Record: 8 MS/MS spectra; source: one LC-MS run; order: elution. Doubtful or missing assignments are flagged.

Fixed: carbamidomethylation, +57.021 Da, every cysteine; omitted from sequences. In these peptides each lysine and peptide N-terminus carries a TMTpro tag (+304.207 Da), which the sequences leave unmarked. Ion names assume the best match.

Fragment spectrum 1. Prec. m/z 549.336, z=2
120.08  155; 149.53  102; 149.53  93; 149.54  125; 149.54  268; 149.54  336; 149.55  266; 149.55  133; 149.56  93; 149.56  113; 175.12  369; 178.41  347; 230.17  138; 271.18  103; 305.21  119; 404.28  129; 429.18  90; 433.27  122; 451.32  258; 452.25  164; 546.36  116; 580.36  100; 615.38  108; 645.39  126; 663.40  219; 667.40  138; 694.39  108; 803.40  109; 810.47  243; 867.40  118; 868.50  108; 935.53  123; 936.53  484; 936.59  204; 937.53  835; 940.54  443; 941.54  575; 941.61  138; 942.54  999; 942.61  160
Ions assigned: [(175.12, "y1 +R"), (694.39, "y6"), (404.28, "b1 +V"), (663.40, "b4 +AST"), (810.47, "b5 +F"), (271.18, "y2-NH3"), (645.39, "b4-H2O"), (120.08, "imm F"), (305.21, "whole tag")]
Best hit: VASTFIR
Assignment confidence: 0.98
Formula: C44[13C]7H85N11[15N]2O13
Theoretical neutral mass: 1096.6565 Da
From protein: Protein adenylyltransferase SelO, mitochondrial (SELENOO, Q9BVL4)

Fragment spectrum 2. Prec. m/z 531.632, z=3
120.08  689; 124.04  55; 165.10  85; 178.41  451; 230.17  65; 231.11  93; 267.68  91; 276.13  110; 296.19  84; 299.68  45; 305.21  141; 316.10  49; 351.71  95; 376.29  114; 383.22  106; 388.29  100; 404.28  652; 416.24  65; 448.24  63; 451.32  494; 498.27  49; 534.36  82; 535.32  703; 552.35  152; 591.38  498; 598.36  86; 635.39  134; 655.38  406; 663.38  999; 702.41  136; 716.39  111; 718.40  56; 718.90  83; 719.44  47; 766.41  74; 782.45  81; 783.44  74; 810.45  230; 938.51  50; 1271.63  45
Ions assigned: [(451.32, "y1 +K"), (598.36, "y2 +M(+15.99)"), (299.68, "y2++"), (655.38, "y3 +G"), (783.44, "y4 +Q"), (404.28, "b1 +V"), (535.32, "b2 +M"), (663.38, "b3 +Q"), (810.45, "b4 +F"), (938.51, "b5 +Q"), (534.36, "y2-CH4SO"), (267.68, "y2-CH4SO++"), (591.38, "y3-CH4SO"), (719.44, "y4-CH4SO"), (766.41, "y4-NH3"), (376.29, "a1"), (635.39, "a3"), (782.45, "a4"), (276.13, "internal-QF"), (120.08, "imm F"), (305.21, "whole tag")]
Best hit: VMQFQGM(+15.99)K
Assignment confidence: 0.99
Formula: C58[13C]14H119N13[15N]4O18S2
Theoretical neutral mass: 1591.8712 Da
From protein: Legumain (LGMN, Q99538)

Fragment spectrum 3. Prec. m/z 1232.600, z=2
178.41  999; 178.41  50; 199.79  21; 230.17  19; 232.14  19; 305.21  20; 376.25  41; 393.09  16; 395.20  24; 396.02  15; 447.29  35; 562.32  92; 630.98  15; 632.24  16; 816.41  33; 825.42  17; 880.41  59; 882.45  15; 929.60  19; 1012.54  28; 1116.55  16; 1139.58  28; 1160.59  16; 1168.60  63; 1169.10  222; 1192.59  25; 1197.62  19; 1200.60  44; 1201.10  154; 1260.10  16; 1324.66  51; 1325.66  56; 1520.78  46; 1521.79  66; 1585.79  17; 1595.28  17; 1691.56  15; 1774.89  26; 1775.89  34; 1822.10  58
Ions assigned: [(232.14, "y2 +GR"), (395.20, "y3 +Y"), (1116.55, "y10"), (376.25, "b1 +A"), (447.29, "b2 +A"), (562.32, "b3 +D"), (880.41, "b6 +M(+15.99)GN"), (825.42, "y7-CH4SO"), (882.45, "y8-CH4SO"), (1139.58, "y11-CH4SO"), (1324.66, "y13-CH4SO"), (1520.78, "y15-CH4SO"), (816.41, "b6-CH4SO"), (1012.54, "b8-CH4SO"), (1197.62, "b10-CH4SO"), (1200.60, "p-CH4SO++"), (305.21, "whole tag"), (1325.66, "y13-CH4SO isotope"), (1521.79, "y15-CH4SO isotope")]
Best hit: AADM(+15.99)GNPVGQSGLGM(+15.99)AYLYGR
Assignment confidence: 0.90
Formula: C99[13C]7H167N27[15N]2O34S2
Theoretical neutral mass: 2463.1847 Da
From protein: Protein sel-1 homolog 1 (SEL1L, Q9UBV2)

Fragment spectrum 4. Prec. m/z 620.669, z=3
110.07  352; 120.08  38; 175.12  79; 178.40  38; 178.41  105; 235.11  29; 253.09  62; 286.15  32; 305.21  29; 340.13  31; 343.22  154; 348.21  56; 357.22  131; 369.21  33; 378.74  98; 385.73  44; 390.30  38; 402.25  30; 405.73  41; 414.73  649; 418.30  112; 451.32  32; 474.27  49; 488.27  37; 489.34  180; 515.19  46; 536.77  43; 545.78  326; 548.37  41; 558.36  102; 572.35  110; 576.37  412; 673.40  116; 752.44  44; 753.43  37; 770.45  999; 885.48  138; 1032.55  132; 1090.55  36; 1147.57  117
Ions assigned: [(175.12, "y1 +R"), (402.25, "y3 +VQ"), (572.35, "y5 +GL"), (673.40, "y6 +T"), (770.45, "y7 +P"), (385.73, "y7++"), (885.48, "y8 +D"), (1032.55, "y9 +F"), (1147.57, "y10 +D"), (418.30, "b1 +I"), (489.34, "b2 +A"), (576.37, "b3 +S"), (357.22, "b4++ +H"), (414.73, "b5++ +D"), (488.27, "b6++ +F"), (1090.55, "b7 +D"), (545.78, "b7++"), (286.15, "y2-NH3"), (752.44, "y7-H2O"), (753.43, "y7-NH3"), (558.36, "b3-H2O"), (348.21, "b4-H2O++"), (405.73, "b5-H2O++"), (536.77, "b7-H2O++"), (390.30, "a1"), (548.37, "a3"), (253.09, "internal-HD"), (340.13, "internal-SHD"), (369.21, "internal-PTGL"), (515.19, "internal-HDFD"), (110.07, "imm H"), (120.08, "imm F"), (305.21, "whole tag")]
Best hit: IASHDFDPTGLVQR
Assignment confidence: 0.99
Formula: C76[13C]7H131N21[15N]2O25
Theoretical neutral mass: 1858.9862 Da
From protein: Isoform 2 of Rho guanine nucleotide exchange factor 12 (ARHGEF12, Q9NZN5-2)

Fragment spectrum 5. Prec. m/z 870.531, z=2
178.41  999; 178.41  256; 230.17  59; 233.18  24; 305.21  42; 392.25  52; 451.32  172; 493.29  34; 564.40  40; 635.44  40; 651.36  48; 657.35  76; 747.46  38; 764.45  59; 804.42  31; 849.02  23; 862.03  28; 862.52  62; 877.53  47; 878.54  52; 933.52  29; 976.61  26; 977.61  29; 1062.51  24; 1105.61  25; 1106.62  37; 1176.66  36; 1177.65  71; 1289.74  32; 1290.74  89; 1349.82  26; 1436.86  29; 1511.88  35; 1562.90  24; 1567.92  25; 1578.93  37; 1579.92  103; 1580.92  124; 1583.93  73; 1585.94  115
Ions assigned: [(451.32, "y1 +K"), (564.40, "y2 +I"), (635.44, "y3 +A"), (976.61, "y6 +LNN"), (392.25, "b1 +S"), (493.29, "b2 +T"), (651.36, "b4 +GT"), (764.45, "b5 +L"), (877.53, "b6 +L"), (1105.61, "b8 +NN"), (1176.66, "b9 +A"), (1289.74, "b10 +I"), (305.21, "whole tag"), (878.54, "b6 isotope"), (977.61, "y6 isotope")]
Best hit: STGTLLNNAIK
Assignment confidence: 0.99
Formula: C64[13C]14H136N16[15N]4O23
Theoretical neutral mass: 1739.0438 Da
From protein: Alpha-2-macroglobulin (A2M, Q7SIH1)

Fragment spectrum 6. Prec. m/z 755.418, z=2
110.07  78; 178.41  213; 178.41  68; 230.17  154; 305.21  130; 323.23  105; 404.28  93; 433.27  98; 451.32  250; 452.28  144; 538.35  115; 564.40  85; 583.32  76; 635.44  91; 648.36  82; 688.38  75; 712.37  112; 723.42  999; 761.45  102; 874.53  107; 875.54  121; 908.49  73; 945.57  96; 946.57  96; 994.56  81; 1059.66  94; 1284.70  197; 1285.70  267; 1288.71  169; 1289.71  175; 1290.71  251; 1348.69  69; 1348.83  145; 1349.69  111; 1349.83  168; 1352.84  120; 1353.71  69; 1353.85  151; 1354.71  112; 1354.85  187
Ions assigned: [(451.32, "y1 +K"), (538.35, "y2 +S"), (452.28, "b1 +F"), (583.32, "b2 +M"), (712.37, "b3 +E"), (994.56, "y6-CH4SO"), (908.49, "b5-CH4SO"), (723.42, "p-CH4SO++"), (305.21, "whole tag")]
Best hit: FMEM(+15.99)LSK
Assignment confidence: 0.90
Formula: C55[13C]14H114N10[15N]4O18S2
Theoretical neutral mass: 1508.8228 Da
From protein: AP-1 complex subunit beta-1 (AP1B1, Q10567)

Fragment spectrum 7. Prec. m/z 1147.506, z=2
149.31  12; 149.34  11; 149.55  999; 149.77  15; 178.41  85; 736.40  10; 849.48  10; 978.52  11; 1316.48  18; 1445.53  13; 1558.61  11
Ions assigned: [(1316.48, "y10"), (1445.53, "y11 +E"), (1558.61, "y12 +L"), (736.40, "b4"), (849.48, "b5 +L"), (978.52, "b6 +E")]
Best hit: TCGLLESLCCCTECAR
Assignment confidence: 0.60

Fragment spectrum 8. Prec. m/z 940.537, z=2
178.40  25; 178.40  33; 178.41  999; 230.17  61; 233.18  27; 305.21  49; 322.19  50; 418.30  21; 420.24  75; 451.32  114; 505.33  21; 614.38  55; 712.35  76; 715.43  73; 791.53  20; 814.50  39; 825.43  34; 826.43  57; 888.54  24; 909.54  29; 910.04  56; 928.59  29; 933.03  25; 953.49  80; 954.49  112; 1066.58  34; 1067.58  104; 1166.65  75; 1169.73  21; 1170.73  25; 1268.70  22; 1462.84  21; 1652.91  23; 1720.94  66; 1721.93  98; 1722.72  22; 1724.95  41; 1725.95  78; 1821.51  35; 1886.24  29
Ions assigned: [(451.32, "y1 +K"), (614.38, "y2 +Y"), (715.43, "y3 +T"), (814.50, "y4 +V"), (420.24, "b1 +D"), (712.35, "b3 +YE"), (825.43, "b4 +L"), (953.49, "b5 +Q"), (1066.58, "b6 +L"), (305.21, "whole tag")]
Best hit: DYELQLVTYK
Assignment confidence: 0.99
Formula: C75[13C]14H140N14[15N]4O25
Theoretical neutral mass: 1879.0588 Da
From protein: Plectin (PLEC, Q15149)

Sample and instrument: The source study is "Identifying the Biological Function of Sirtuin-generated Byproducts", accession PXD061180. Material from Homo sapiens was analysed. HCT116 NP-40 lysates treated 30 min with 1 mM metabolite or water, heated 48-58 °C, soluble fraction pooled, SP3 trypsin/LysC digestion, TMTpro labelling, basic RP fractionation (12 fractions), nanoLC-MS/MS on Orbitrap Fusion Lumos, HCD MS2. Conditions of this sample: strain: HCT116; material: cell lysate; extract: soluble fraction after 48-58 °C heat gradient; multiplexed treatments: water control, O-acetyl-ADP-ribose, ADP-ribose, nicotinamide, NAD, AMP (1 mM each). Digestion protease: trypsin. Precursors were fragmented using HCD; instrument: Orbitrap Fusion Lumos.